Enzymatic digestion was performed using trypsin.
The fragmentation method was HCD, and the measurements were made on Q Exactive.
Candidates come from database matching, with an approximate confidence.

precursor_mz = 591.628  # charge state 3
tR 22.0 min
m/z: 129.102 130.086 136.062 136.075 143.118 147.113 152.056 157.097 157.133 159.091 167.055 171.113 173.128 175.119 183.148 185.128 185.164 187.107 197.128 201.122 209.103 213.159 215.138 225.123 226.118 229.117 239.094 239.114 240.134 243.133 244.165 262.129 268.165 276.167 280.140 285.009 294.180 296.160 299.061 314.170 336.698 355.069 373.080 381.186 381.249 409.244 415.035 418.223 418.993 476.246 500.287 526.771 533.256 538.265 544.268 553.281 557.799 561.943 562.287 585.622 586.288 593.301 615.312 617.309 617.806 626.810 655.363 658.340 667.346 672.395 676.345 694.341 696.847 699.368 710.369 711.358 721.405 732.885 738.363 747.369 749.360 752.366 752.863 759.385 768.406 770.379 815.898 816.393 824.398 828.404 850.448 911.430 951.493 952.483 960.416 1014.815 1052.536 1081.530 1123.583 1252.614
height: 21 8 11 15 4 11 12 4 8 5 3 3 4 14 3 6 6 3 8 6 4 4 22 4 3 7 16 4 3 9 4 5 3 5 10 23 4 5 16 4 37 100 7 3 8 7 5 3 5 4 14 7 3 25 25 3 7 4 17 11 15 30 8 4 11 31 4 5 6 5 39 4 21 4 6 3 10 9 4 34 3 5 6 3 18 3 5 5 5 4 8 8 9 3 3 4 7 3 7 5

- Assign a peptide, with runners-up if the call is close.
  AAHTYDDVLDGLRNGR, probability 99%

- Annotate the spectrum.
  [(136.075, "Imm-Y"), (175.119, "y1"), (243.133, "y4-NH3 2+"), (262.129, "b3-H2O"), (280.140, "b3"), (336.698, "y6 2+"), (381.186, "b4"), (500.287, "y9 2+"), (544.268, "y14 3+"), (557.799, "y10 2+"), (585.622, "prec-H2O 3+"), (615.312, "y11 2+"), (655.363, "y6-NH3"), (672.395, "y6"), (696.847, "y12 2+"), (738.363, "y13-H2O 2+"), (747.369, "y13 2+"), (815.898, "y14 2+"), (816.393, "y14 2+ iso1")]